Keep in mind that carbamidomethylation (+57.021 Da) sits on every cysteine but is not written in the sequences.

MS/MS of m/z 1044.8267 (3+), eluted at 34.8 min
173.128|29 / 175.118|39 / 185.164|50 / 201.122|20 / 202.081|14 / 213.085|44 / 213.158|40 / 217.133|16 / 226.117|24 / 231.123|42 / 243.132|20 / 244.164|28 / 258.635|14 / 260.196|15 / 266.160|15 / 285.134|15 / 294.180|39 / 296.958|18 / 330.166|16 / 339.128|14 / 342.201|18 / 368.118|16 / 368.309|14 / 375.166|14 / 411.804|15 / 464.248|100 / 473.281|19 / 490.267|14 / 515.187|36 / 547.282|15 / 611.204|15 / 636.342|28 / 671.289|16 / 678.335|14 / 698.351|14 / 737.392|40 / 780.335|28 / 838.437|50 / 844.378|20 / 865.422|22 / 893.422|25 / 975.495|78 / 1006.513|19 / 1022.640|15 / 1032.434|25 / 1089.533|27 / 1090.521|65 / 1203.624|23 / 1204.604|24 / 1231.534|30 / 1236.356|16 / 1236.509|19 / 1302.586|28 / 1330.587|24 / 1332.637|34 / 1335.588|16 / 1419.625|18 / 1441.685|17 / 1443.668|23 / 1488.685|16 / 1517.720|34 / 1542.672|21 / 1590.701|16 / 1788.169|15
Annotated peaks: 175.118 y(1)+ +R; 473.281 y(4)+ +NLA; 636.342 y(5)+ +Y; 737.392 y(6)+ +T; 838.437 y(7)+ +T; 975.495 y(8)+ +H; 1090.521 y(9)+ +N[Deamidated]; 1332.637 y(11)+ +EI; 1517.720 y(13)+ +GQ; 266.160 b(2)+ +KH; 780.335 b(6)+; 893.422 b(7)+ +I; 1006.513 b(8)+ +I; 1330.587 b(22)++; 1443.668 y(12)-NH3+; 865.422 a(7)+; 368.118 internal DDH; 515.187 internal HFDD
Suggested sequence: KHFDDHIIEEGFFGQEIN[Deamidated]HTTYNLAR
Confidence: very strong, 98%
Also possible: none
Precursor mass error: -4.9 ppm; Intensity explained: 36%; Protein's organism: Flavobacterium johnsoniae; Residues the ladder does not order: K1-H2, F3-H6, E9-F13, G14-Q15, E16-I17, N23-A25

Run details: The analysed material came from Flavobacterium johnsoniae UW101. Protease used: trypsin. The data come from Orbitrap Fusion Lumos.